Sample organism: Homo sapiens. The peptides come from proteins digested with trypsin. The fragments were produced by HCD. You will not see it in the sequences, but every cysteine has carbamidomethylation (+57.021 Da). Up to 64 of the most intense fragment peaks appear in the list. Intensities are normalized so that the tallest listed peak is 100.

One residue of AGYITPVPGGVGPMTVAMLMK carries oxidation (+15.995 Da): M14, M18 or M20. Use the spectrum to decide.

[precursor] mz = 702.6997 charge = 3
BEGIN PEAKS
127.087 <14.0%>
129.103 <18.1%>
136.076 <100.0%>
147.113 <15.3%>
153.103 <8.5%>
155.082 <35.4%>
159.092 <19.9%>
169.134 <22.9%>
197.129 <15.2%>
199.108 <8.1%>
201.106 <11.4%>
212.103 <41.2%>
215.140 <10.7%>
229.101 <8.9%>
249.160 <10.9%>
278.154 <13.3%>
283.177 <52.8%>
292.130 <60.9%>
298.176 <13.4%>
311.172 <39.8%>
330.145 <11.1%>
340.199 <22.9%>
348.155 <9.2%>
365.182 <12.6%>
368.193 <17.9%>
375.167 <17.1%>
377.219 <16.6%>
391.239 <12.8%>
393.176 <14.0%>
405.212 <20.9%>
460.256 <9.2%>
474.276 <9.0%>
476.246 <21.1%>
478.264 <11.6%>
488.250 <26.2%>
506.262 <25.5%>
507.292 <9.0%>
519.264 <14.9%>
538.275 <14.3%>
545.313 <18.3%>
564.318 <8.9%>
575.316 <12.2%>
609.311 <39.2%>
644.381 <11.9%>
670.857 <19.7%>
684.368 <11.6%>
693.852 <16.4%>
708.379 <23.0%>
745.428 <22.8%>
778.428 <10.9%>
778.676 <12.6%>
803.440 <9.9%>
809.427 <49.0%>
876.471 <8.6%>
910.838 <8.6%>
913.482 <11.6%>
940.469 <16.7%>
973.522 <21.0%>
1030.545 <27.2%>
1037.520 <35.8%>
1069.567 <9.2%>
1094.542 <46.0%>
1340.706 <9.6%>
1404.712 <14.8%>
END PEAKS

y2 at 278.154 and y3 at 391.239 will fit M18 but will not fit M20. There is a fit between y5 at 609.311, y6 at 708.379 and y7 at 809.427 and M18, and none between y5 at 609.311, y6 at 708.379 and y7 at 809.427 and M14. The peptide is AGYITPVPGGVGPMTVAM[+15.9949]LMK, with the modification on M18.

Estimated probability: 99%
Peak labels: 127.087 is PG-CO internal, 129.103 is y1-H2O, 136.076 is immonium Y, 147.113 is y1, 155.082 is PG internal, 169.134 is PV-CO internal, 197.129 is PV internal, 199.108 is TP internal, 201.106 is PM-CO internal, 212.103 is PGG internal, 215.140 is IT internal, 229.101 is PM internal, 278.154 is y2, 292.130 is b3, 298.176 is TPV internal, 311.172 is VPGG internal, 368.193 is PGGVG internal, 377.219 is a4, 391.239 is y3, 405.212 is b4, 474.276 is y4-CH4SO, 478.264 is a5, 488.250 is b5-H2O, 506.262 is b5, 507.292 is PVPGGV internal, 519.264 is y9++, 538.275 is y4, 545.313 is y5-CH4SO, 609.311 is y5, 644.381 is y6-CH4SO, 684.368 is b7-H2O, 693.852 is y14-H2O++, 708.379 is y6, 745.428 is y7-CH4SO, 809.427 is y7, 876.471 is y8-CH4SO, 913.482 is b10, 940.469 is y8, 973.522 is y9-CH4SO, 1030.545 is y10-CH4SO, 1037.520 is y9, 1069.567 is b12, 1094.542 is y10, 1340.706 is y14-CH4SO, 1404.712 is y14